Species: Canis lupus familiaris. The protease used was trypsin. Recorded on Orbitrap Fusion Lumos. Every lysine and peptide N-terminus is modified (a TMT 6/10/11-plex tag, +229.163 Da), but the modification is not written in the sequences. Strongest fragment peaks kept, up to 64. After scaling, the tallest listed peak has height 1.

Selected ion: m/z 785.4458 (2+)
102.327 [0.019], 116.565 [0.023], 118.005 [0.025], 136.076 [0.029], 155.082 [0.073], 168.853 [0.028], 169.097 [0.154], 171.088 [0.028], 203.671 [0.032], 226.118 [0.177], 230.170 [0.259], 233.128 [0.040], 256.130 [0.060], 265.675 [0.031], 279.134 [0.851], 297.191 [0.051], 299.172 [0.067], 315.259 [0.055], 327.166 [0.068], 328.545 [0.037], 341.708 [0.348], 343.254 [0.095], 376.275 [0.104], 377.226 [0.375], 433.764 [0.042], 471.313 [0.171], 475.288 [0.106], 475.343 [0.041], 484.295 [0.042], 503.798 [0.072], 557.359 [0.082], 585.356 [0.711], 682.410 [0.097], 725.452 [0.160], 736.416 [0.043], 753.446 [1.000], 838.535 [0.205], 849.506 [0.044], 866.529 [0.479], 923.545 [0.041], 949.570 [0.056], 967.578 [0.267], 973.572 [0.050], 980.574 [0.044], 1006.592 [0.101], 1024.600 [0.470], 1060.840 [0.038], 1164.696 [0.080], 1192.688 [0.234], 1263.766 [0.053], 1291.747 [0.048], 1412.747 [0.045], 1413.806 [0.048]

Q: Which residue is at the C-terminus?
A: Tyrosine, Y.

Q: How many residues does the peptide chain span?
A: Number of residues: 13.

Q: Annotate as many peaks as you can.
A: y2 (279.134); b1 (343.254); b2 (471.313); b3 (585.356); b4 (682.410); b5 (753.446); b6 (866.529); b7 (967.578); b8 (1024.600); b10 (1192.688); b11 (1291.747); b5-NH3 (736.416); b6-NH3 (849.506); b7-H2O (949.570); b8-H2O (1006.592); a1 (315.259); a3 (557.359); a5 (725.452); a6 (838.535); a10 (1164.696); a11 (1263.766); internal-GP (155.082); internal-PA (169.097); internal-GPA (226.118); internal-TGP (256.130); internal-TGPA (327.166); imm. Y (136.076); intact tag (230.170)

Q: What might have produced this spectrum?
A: LQNPAITGPAVPY
Conf.: 99%

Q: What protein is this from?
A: E3 ubiquitin-protein ligase NEDD4-like (NEDD4L, A0A8C0Q9S2), residues 892 to 904 (other genes whose proteins hold it: 9).

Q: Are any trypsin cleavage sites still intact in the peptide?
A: Zero.